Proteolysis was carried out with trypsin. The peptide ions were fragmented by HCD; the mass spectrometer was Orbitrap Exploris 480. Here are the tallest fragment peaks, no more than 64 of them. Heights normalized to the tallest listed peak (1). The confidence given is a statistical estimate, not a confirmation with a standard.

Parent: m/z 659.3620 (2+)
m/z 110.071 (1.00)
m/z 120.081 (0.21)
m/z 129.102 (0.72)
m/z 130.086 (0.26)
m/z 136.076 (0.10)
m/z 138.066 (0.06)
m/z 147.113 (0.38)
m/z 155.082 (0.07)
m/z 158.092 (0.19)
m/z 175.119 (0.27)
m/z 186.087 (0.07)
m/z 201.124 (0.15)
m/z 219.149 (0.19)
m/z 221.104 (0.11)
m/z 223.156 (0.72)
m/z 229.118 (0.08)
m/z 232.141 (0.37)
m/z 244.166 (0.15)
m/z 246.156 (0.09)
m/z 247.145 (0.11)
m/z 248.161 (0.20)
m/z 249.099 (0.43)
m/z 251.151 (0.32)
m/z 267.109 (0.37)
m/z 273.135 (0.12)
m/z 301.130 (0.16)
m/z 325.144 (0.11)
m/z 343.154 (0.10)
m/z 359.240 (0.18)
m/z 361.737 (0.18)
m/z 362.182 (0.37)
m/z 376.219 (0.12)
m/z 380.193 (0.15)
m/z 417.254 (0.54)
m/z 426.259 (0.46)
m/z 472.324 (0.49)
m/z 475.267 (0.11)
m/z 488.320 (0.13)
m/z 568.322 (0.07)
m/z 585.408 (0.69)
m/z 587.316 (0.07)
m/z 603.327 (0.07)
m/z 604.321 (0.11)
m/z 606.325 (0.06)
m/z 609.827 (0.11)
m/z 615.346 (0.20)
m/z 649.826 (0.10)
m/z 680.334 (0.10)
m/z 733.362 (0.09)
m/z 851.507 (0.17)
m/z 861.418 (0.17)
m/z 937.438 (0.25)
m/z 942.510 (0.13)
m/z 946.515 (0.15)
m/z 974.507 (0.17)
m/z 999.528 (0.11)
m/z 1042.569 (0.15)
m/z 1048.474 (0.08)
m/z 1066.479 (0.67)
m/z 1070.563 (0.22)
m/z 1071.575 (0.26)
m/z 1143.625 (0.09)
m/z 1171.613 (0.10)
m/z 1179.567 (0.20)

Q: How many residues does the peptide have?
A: Number of residues: 12.

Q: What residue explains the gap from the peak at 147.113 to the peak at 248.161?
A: A difference of 101.048 is observed; it matches threonine (T), residue mass 101.048.

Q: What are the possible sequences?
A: VFAERPIEGATK
Reliability: 0.99

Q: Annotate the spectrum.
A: 147.113 = y_1 | 248.161 = y_2 | 376.219 = y_4 | 1071.575 = y_10 | 609.827 = y_11²⁺ | 247.145 = b_2 | 603.327 = b_5 | 942.510 = b_8 | 999.528 = b_9 | 1070.563 = b_10 | 1171.613 = b_11 | 129.102 = y_1-H2O | 130.086 = y_1-NH3 | 219.149 = a_2 | 1042.569 = a_10 | 1143.625 = a_11 | 120.081 = immonium F

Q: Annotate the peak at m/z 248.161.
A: The signal at m/z 248.161 is annotated y_2: the last 2 residues (TK), charge 1+.

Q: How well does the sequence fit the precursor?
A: With a calculated m/z of 659.3617, the error comes to +0.5 ppm.